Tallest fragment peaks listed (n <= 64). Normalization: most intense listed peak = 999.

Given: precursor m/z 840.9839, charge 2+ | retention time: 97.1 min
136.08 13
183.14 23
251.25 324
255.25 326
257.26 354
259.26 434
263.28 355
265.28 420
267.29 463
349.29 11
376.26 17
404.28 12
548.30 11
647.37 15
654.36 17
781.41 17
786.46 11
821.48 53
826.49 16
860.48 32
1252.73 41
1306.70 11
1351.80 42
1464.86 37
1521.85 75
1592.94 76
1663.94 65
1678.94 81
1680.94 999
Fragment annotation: {"821.48": "y4", "548.30": "b2 +[+304.2071]-NE", "647.37": "b3 +V", "860.48": "b5 +NV"}
Top candidate: [+304.2071]-NEVNVPC[+57.0215]LK[+304.2071], 45%

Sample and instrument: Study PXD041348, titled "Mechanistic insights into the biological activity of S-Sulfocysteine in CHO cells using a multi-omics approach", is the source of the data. The sample derives from Cricetulus griseus. Experimental condition: run type: fraction series; strain: CHO-K1 GS; material: cells; extract: tryptic peptides, high pH reversed-phase fraction; fraction: fraction 3. The digesting enzyme was trypsin. Run on timsTOF Pro.